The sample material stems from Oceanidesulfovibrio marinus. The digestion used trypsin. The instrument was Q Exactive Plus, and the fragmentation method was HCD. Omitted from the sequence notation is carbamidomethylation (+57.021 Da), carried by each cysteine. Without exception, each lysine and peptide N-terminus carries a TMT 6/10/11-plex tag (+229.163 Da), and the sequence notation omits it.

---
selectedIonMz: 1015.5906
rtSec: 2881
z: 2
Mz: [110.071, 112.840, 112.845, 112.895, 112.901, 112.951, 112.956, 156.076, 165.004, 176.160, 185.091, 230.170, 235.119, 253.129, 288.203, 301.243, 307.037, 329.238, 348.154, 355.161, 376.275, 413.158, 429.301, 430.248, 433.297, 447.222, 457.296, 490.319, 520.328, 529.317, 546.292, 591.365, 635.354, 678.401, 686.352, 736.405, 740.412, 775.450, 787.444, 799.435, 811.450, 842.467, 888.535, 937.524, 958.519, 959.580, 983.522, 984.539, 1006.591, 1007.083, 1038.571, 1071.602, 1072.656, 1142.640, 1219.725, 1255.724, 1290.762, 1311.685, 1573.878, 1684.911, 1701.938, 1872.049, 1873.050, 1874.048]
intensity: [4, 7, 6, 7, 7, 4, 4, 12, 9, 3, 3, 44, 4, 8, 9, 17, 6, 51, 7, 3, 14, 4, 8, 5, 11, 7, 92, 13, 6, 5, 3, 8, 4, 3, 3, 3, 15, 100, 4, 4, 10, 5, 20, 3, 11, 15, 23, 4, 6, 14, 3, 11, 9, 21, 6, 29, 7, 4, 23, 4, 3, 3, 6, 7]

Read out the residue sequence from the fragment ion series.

Precursor m/z = 1015.5906, charge = 2+, neutral mass = 2029.167 Da.

y series, C-terminal end first, starting from the mass of water plus a proton (19.018):
y1 376.275: +357.257 = K(+229.16)
y2 433.297: +57.022 = G
y3 490.319: +57.022 = G
y4 591.365: +101.046 = T
y5 678.401: +87.036 = S
y6 775.450: +97.049 = P
y7 888.535: +113.085 = L/I
y8 959.580: +71.045 = A
y9 1072.656: +113.076 = L/I
y10 1219.725: +147.069 = F
y11 1290.762: +71.037 = A
y? 1573.878: +283.116 = possibly P + W (order not shown)
y? 1701.938: +128.060 = Q
Last y ion to whole peptide (MH+): 328.24 = V with the terminal +229.16

From the N-terminus, the b series, with one proton (1.007) as its origin:
b1 329.238: +328.231 = V with the terminal +229.16
b2 457.296: +128.058 = Q
b? 740.412: +283.116 = possibly P + W (order not shown)
b? 811.450: +71.038 = A
b? 958.519: +147.069 = F
b? 1071.602: +113.083 = L/I
b? 1142.640: +71.038 = A
b? 1255.724: +113.084 = L/I

So far the sequence reads VQ[gap 283.116]AFLALPSTGGK, with masses in place of the unread parts. Each L may be isoleucine.

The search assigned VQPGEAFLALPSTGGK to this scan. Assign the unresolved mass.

The gap of 283.116 is PGE, calculated 283.117.
Whole peptide: calculated 2029.161 Da, measured 2029.167.

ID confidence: almost certain, 99%
Peak assignments:
185.091	int PS
230.170	whole tag
301.243	a1
329.238	b1
348.154	int EAF
355.161	int PGEA
376.275	y1
429.301	a2
433.297	y2
457.296	b2
490.319	y3
591.365	y4
678.401	y5
740.412	b5
775.450	y6
787.444	y14 2+
811.450	b6
842.467	y15-H2O 2+
888.535	y7
958.519	b7
959.580	y8
1006.591	p-H2O 2+
1007.083	p-NH3 2+
1071.602	b8
1072.656	y9
1142.640	b9
1219.725	y10
1255.724	b10
1290.762	y11
1573.878	y14
1684.911	y15-NH3
1701.938	y15